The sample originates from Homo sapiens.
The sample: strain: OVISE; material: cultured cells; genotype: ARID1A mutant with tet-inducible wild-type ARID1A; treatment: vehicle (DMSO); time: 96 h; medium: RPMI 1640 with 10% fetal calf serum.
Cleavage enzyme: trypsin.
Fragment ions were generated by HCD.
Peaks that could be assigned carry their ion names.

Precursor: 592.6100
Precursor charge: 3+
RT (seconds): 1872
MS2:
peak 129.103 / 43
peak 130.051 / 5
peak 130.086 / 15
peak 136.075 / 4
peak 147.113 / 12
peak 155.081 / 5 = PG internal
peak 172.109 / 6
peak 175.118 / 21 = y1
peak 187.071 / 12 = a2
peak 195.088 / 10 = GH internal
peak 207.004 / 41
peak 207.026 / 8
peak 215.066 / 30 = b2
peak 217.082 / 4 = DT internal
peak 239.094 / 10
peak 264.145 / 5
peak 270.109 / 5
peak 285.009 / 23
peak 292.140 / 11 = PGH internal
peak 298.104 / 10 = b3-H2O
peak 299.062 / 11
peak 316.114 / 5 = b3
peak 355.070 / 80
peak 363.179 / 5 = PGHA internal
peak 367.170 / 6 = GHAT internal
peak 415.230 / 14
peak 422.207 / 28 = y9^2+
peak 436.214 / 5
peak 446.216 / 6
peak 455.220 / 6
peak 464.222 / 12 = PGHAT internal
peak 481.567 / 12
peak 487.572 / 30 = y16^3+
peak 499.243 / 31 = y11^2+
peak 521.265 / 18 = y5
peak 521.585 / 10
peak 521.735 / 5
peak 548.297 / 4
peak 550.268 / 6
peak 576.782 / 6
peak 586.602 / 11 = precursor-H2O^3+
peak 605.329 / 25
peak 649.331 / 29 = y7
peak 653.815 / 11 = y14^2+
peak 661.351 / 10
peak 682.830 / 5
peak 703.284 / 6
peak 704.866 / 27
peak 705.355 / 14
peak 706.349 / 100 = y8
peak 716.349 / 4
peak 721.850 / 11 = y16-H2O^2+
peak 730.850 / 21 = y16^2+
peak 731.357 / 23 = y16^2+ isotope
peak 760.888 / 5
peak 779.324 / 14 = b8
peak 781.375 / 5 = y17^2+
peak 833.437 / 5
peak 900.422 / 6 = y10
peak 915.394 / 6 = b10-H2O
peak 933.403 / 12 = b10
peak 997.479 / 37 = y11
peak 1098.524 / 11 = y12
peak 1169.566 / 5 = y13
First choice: [+42.0106]-GDTPGHATPGHGGATSSAR
Confidence: 0.99
Formula: C71H110N26O28
Calculated monoisotopic mass: 1774.7983 Da
Error: +5.6 ppm
Source protein: Splicing factor 3B subunit 1 (SF3B1, O75533)
Observed mass: 1774.808 Da
Residues the ladder does not order: G1-D2, P4-G5, G13-A14, T15-A18